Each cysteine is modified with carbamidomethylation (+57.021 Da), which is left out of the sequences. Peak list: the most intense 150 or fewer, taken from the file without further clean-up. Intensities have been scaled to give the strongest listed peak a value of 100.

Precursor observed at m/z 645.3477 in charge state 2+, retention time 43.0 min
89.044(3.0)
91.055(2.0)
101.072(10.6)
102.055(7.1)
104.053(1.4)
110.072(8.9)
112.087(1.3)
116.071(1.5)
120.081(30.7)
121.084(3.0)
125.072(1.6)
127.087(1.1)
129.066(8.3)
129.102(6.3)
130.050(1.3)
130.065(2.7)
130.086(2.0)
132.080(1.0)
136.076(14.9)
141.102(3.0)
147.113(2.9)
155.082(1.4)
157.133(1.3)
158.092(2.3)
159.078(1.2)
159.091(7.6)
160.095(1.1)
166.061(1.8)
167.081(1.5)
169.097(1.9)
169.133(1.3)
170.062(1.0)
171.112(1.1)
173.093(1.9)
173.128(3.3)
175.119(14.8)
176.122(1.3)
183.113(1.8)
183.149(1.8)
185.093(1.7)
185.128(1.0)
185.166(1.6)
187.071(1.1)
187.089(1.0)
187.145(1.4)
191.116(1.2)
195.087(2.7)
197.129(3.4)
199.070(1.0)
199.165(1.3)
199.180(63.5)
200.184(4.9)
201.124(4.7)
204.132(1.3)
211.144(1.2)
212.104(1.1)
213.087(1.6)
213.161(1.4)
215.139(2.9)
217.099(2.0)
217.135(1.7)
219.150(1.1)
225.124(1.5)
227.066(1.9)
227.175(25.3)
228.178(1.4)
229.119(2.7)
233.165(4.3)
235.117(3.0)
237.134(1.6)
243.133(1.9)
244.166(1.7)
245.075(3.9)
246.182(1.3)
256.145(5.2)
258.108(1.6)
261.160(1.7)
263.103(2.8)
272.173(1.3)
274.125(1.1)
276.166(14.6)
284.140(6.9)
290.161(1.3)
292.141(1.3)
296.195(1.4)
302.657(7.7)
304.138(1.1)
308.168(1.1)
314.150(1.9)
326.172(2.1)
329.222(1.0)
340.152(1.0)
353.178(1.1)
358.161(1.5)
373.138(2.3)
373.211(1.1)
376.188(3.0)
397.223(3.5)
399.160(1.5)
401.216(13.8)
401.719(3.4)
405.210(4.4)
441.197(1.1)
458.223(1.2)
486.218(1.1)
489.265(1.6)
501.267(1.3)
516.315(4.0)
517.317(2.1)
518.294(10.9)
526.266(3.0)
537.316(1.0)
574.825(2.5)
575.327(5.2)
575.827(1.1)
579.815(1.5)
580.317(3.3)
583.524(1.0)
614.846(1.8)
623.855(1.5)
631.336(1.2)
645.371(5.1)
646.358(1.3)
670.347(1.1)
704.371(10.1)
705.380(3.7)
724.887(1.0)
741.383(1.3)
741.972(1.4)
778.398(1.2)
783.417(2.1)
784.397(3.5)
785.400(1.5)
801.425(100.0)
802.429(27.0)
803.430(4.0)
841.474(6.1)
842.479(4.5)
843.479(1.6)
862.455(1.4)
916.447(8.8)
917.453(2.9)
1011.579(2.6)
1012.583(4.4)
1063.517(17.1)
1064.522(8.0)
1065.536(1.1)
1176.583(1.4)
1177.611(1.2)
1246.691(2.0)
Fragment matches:
102.055,Imm-E
112.087,Imm-R-NH3
120.081,Imm-F
121.084,Imm-F isotope
158.092,y1-NH3
159.091,Imm-W
160.095,Imm-W isotope
175.119,y1
176.122,y1 isotope
185.093,int. DP-CO
199.180,a2
200.184,a2 isotope
213.087,int. DP
215.139,int. LE-CO
225.124,int. LE-H2O
227.175,b2
228.178,b2 isotope
233.165,int. LF-CO
243.133,int. LE
256.145,int. PW-CO
261.160,int. LF
263.103,int. FD
276.166,y2
284.140,int. PW
376.188,int. LFD
397.223,int. PWL
401.216,y6^2+
401.719,y6^2+ isotope
405.210,y3
489.265,b4
501.267,y4-NH3
518.294,y4
526.266,int. PWLE
704.371,y5
705.380,y5 isotope
783.417,y6-H2O
784.397,y6-NH3
785.400,y6-NH3 isotope
801.425,y6
802.429,y6 isotope
803.430,y6 2nd isotope
916.447,y7
917.453,y7 isotope
1063.517,y8
1064.522,y8 isotope
Peptide call: LLFDPWLETR, 0.99
Modifications: none
Elemental formula: C62H92N14O16
Calculated monoisotopic mass: 1288.6816 Da
Precursor mass error: -0.6 ppm
Explained intensity: 65%
Cleavages seen: 8 of 9
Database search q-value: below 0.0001
Observed mass: 1288.681 Da
Probably mixed in: GAEDIISPHGLPLDLLDR [z=3] - b2 129.066, b3 258.108, b4 373.138, b5 486.218, y4 516.315, y5 631.336, y7 841.474, y9 1011.579

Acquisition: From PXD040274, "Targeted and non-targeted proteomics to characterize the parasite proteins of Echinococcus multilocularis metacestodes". The sample analysed here came from Echinococcus multilocularis. Recorded for this sample: material: metacestode vesicle tissue; method: nanoLC C18, Q Exactive, data-dependent label-free. The enzyme used for digestion was trypsin. Acquired with HCD fragmentation.